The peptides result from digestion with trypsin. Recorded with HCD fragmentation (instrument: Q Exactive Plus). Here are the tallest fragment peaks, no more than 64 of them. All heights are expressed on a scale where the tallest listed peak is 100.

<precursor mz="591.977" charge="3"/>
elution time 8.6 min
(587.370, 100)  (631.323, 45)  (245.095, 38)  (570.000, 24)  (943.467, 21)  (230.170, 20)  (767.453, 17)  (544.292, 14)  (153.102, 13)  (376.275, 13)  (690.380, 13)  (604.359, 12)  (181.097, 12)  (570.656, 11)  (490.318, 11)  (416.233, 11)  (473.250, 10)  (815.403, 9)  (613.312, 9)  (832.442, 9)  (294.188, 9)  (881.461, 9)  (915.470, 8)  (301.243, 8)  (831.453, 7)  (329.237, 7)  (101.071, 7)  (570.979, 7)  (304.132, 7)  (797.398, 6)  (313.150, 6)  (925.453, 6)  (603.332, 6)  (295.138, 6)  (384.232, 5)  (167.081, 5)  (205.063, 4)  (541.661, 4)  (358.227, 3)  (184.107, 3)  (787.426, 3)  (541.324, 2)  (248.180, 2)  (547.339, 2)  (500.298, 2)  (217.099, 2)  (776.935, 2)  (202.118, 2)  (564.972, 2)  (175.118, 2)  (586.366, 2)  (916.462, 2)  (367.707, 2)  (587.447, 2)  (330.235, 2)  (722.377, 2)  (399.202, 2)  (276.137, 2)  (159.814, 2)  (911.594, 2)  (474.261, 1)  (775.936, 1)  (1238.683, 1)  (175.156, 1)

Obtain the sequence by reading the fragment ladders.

Precursor (3+) at m/z 591.977: neutral mass 1772.909 Da.

Start at 19.018 (water plus a proton) and follow the y series from the C-terminus:
y1 376.275: +357.257 = K(+229.16)
y2 490.318: +114.043 = N
y3 587.370: +97.052 = P
y5 831.453: +244.083 = possibly D + E, or M(+15.99) + P (order not shown)
Difference between MH+ and the last y ion: 942.46 = residues left unassigned

In the b series, reading runs from the N-terminus and begins at a proton (1.007):
b1 358.227: +357.220 = Q with the terminal +229.16
b2 473.250: +115.023 = D
b3 544.292: +71.042 = A
b4 631.323: +87.031 = S
b6 815.403: +184.080 = possibly P + S (order not shown)
b7 943.467: +128.064 = Q

From these steps alone: [+229.1629]-QDAS[184.080]Q[244.083]PNK[+229.1629].

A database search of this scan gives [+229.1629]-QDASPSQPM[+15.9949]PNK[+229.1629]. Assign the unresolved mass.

PS accounts for the 184.080 gap (calc. 184.085).
PM[+15.9949] accounts for the 244.083 gap (calc. 244.088).
Whole peptide: calculated 1772.913 Da, measured 1772.909.

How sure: 0.99
Identified fragments:
| m/z | ion |
|---|---|
| 101.07 | imm. Q |
| 217.10 | internal-PM[+15.9949]-CO |
| 230.17 | tag ion |
| 245.10 | internal-PM[+15.9949] |
| 294.19 | y3++ |
| 295.14 | internal-PSQ-H2O |
| 313.15 | internal-PSQ |
| 330.24 | a1+ |
| 358.23 | b1+ |
| 367.71 | y4++ |
| 376.28 | y1+ |
| 384.23 | y5-CH4SO++ |
| 416.23 | y5++ |
| 473.25 | b2+ |
| 490.32 | y2+ |
| 544.29 | b3+ |
| 587.37 | y3+ |
| 603.33 | a4+ |
| 613.31 | b4-H2O+ |
| 631.32 | b4+ |
| 797.40 | b6-H2O+ |
| 815.40 | b6+ |
| 831.45 | y5+ |
| 915.47 | a7+ |
| 925.45 | b7-H2O+ |
| 943.47 | b7+ |